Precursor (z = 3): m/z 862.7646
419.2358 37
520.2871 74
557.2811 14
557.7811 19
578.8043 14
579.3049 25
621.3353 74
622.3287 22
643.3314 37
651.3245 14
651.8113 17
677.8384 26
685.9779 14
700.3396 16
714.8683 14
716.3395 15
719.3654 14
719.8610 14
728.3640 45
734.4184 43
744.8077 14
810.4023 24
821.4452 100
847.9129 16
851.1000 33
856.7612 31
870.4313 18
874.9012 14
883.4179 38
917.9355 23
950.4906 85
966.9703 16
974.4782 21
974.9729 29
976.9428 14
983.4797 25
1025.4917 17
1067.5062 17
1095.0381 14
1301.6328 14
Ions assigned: 419.2358: y3 +PFR, 520.2871: y4 +T, 621.3353: y5 +T, 734.4184: y6 +L, 821.4452: y7 +S, 950.4906: y8 +E, 557.2811: y9^2 +Y, 1301.6328: y11 +ST, 651.3245: y11^2, 700.3396: b7, 578.8043: b11^2, 643.3314: b12^2 +E, 883.4179: b16^2, 983.4797: b18^2 +SL, 677.8384: b13-18^2, 728.3640: b14-18^2, 874.9012: b16-17^2, 917.9355: b17-18^2, 974.4782: b18-18^2, 974.9729: b18-17^2, 1025.4917: b19-17^2, 856.7612: precursor-18^3, 557.7811: y9^2+i
First choice: SVDANGRPLFVESTYESLTTPFR
Posterior probability: 90%
Formula: C115H176N30O38; Theoretical neutral mass: 2585.2762 Da; Precursor mass error: -1.6 ppm; Matched intensity: 73%; Cleavages seen: 10 of 22; Protein's organism: Mycobacterium phage; Precursor neutral mass: 2585.272 Da; Order taken from the database: S1-R7, P8-V11, S13-T14, P21-R23

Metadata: Sampled organism(s): Mycobacterium phage Bxb1. Conditions of this sample: material: purified phage particles; extract: SDS lysate, S-trap tryptic digest. Cleavage enzyme: trypsin. Instrument for these spectra: timsTOF Pro 2.